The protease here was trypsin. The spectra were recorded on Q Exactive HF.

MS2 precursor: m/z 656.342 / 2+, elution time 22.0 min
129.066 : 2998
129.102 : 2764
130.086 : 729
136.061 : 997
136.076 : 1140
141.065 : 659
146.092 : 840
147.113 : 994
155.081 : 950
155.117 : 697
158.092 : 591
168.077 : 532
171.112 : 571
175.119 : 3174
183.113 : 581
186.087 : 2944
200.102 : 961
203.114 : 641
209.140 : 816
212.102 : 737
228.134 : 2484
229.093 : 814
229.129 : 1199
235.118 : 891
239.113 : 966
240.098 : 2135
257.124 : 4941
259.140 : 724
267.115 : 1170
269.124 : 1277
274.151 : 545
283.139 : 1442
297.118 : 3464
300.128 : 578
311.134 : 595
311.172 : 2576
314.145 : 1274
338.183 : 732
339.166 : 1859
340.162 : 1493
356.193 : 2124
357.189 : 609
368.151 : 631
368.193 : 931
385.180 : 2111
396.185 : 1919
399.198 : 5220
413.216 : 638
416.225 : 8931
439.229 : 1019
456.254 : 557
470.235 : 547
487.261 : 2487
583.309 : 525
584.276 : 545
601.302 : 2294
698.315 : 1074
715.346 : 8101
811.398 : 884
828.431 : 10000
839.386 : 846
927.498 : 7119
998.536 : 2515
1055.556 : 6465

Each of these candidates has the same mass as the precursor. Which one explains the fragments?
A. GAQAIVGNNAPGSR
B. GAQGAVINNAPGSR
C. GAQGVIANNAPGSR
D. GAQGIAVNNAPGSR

GAQGAVINNAPGSR, choice B.

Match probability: 0.99
Peaks accounted for:
ion	m/z
y1	175.119
y4	416.225
y5	487.261
y6	601.302
y7	715.346
y8	828.431
y9	927.498
y10	998.536
y11	1055.556
b2	129.066
b3	257.124
b4	314.145
b5	385.180
y1-NH3	158.092
y4-NH3	399.198
y5-NH3	470.235
y6-NH3	584.276
y7-NH3	698.315
y8-NH3	811.398
y12-H2O++	583.309
b3-H2O	239.113
b3-NH3	240.098
b4-NH3	297.118
a3	229.129
a5	357.189
int. PG	155.081
int. AV	171.112
int. QG	186.087
int. AQ	200.102
int. IN	228.134
int. NN	229.093
int. NAP	283.139
int. NNA	300.128
int. NAPG	340.162
int. QGAV	356.193
int. INNA	413.216